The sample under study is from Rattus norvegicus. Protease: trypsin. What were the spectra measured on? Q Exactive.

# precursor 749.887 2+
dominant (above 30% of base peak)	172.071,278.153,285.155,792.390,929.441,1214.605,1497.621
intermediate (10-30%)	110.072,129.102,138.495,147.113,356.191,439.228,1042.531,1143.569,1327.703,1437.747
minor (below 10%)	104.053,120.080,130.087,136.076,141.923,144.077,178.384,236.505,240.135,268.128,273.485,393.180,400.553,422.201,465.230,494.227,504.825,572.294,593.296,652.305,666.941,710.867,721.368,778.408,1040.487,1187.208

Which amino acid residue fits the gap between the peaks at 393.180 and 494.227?
The distance between the peaks is 101.047, which fits the residue mass of threonine (T), 101.048.

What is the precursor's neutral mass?
The expression (m/z − 1.00728) × 2 evaluates to 1497.759 Da.

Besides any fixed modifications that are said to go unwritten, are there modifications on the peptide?
Yes, it carries carbamylation on the N-terminus.

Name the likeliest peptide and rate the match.
[Carbamyl]-QIATLHAQVTDMK
Posterior probability: 0.90

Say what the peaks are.
b1 (172.071), y11 (1214.605), y2 (278.153), y8 (929.441), b2 (285.155), y7 (792.390), y10 (1143.569), y1-18 (129.102), y1 (147.113), y12 (1327.703), y9 (1042.531), b3 (356.191), b4-18 (439.228), immonium H (110.072), immonium M (104.053), y1-17 (130.087), y3 (393.180), a1 (144.077), y4 (494.227), y8(2+) (465.230), y5 (593.296), y10(2+) (572.294), b2-17 (268.128)

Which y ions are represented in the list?
y1, y2, y3, y4, y5, y7, y8, y9, y10, y11 and y12.

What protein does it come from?
Myosin-9 (Myh9, Q62812), residues 1359 to 1371.

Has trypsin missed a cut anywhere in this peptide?
There are none.

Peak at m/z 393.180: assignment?
m/z 393.180 is assigned as y3, that is, the last 3 residues (DMK), charge 1+.